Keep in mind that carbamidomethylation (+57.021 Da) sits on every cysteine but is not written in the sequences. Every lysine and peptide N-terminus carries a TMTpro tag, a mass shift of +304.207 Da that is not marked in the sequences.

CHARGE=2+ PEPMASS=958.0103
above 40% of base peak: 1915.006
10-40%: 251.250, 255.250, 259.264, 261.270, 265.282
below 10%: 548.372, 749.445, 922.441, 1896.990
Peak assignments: parent = 1915.006 | y_2 = 548.372 | y_5 = 749.445 | b_6 = 922.441
Proposed peptide: SEANTDLMGGSPK
Conf.: 90%
Mods: only the fixed ones; Calculated monoisotopic mass: 1914.0014 Da; Mass error: +2.4 ppm; Matched intensity: 62%; Taxon: Cricetulus griseus; Neutral mass: 1914.006 Da

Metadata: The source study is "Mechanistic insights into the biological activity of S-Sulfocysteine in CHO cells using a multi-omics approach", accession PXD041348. The material is from Cricetulus griseus. Conditions of this sample: run type: fraction series; strain: CHO-K1 GS; material: cells; extract: tryptic peptides, high pH reversed-phase fraction; fraction: fraction 2. Digestion protease: trypsin. Run on timsTOF Pro.